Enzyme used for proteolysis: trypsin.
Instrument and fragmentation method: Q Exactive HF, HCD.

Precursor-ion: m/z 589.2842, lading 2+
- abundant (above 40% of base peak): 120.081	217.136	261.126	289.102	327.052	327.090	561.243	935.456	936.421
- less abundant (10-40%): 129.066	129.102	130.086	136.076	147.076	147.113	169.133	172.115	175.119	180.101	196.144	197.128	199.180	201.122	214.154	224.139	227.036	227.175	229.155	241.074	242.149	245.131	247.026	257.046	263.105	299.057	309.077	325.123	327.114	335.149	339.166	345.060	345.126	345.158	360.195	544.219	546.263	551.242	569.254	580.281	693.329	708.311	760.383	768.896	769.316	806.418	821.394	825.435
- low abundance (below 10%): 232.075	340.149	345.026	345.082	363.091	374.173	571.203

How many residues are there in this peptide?
Length: 9 residues.

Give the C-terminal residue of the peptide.
R (arginine).

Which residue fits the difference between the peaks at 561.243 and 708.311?
They sit 147.068 apart, and that matches phenylalanine (F) (residue mass 147.068).

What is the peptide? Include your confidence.
1. QLDLFPEC[Carbamidomethyl]R	99%

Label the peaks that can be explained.
561.24: y4; 120.08: immonium F; 936.42: y7; 708.31: y5; 175.12: y1; 214.15: a2; 821.39: y6; 335.15: y2; 339.17: b3-H2O; 242.15: b2; 224.14: b2-H2O; 544.22: y4-NH3; 580.28: p-H2O++; 374.17: internal-FPE; 340.15: b3-NH3

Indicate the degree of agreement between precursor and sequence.
m/z (calc) = 589.2871; error = -5.0 ppm.

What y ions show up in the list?
y1, y2, y4, y5, y6 and y7.

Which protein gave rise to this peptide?
EKC/KEOPS complex subunit TPRKB (TPRKB, Q9Y3C4), residues 6 to 14.

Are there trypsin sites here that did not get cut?
Zero missed sites.